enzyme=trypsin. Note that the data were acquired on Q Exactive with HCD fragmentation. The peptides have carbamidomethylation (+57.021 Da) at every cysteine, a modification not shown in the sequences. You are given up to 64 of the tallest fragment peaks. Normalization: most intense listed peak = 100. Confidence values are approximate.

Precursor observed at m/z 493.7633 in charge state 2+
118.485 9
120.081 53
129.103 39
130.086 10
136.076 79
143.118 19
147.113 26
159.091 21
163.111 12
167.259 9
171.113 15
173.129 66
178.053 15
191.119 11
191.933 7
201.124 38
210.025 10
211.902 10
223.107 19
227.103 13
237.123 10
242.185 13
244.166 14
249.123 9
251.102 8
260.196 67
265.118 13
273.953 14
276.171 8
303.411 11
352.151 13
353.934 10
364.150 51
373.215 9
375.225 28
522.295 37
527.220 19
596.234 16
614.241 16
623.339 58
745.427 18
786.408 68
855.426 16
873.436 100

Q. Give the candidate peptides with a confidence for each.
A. ISYTFDLK
How sure: confident, 99%

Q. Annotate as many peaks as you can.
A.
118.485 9 unknown
120.081 53 immonium F
129.103 39 y1-H2O
130.086 10 y1-NH3
136.076 79 immonium Y
143.118 19 unknown
147.113 26 y1
159.091 21 unknown
163.111 12 unknown
167.259 9 unknown
171.113 15 unknown
173.129 66 a2
178.053 15 unknown
191.119 11 unknown
191.933 7 unknown
201.124 38 b2
210.025 10 unknown
211.902 10 unknown
223.107 19 internal SY-CO
227.103 13 unknown
237.123 10 internal YT-CO
242.185 13 y2-H2O
244.166 14 unknown
249.123 9 internal TF
251.102 8 internal SY
260.196 67 y2
265.118 13 internal YT
273.953 14 unknown
276.171 8 unknown
303.411 11 unknown
352.151 13 internal SYT
353.934 10 unknown
364.150 51 internal TFD
373.215 9 unknown
375.225 28 y3
522.295 37 y4
527.220 19 unknown
596.234 16 unknown
614.241 16 unknown
623.339 58 y5
745.427 18 unknown
786.408 68 y6
855.426 16 y7-H2O
873.436 100 y7

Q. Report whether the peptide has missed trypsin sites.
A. None were missed.

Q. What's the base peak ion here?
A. m/z 873.436 corresponds to y7, i.e. the last 7 residues (SYTFDLK), charge 1+.